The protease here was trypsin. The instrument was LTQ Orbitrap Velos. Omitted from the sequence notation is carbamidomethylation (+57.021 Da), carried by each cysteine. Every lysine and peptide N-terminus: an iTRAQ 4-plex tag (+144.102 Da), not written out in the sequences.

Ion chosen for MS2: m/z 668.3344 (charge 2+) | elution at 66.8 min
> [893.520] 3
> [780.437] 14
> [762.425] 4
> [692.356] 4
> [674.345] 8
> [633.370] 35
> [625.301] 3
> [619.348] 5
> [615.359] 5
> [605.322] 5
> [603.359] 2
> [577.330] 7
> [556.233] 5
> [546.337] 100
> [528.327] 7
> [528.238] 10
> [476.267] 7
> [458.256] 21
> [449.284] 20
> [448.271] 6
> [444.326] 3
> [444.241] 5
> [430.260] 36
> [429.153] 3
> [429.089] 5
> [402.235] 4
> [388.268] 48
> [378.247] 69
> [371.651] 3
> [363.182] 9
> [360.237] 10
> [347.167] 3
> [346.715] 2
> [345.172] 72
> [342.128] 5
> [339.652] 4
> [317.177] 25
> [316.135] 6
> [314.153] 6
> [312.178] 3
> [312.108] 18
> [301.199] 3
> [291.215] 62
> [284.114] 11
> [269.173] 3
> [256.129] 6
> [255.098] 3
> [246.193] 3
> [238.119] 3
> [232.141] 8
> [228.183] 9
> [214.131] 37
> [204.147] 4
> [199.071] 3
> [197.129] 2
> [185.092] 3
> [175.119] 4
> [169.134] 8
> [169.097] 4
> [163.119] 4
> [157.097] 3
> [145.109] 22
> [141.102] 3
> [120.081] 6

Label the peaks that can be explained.
291.22,y1 +K
378.25,y2 +S
449.28,y3 +A
546.34,y4 +P
633.37,y5 +S
780.44,y6 +F
893.52,y7 +I
312.11,b1 +S[+79.9663]
556.23,b3 +MI
360.24,y2-H2O
528.33,y4-H2O
615.36,y5-H2O
762.43,y6-H2O
345.17,b2-H3PO4
458.26,b3-H3PO4
605.32,b4-H3PO4
692.36,b5-H3PO4
284.11,a1
528.24,a3
619.35,precursor-H3PO4++
141.10,internal PA-CO
157.10,internal SP-CO
169.10,internal PA
185.09,internal SP
238.12,internal SPA-H2O
256.13,internal SPA
120.08,immonium F
145.11,tag ion

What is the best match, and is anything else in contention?
S[+79.9663]MIFSPASK - high, 99%

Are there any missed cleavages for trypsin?
There are none.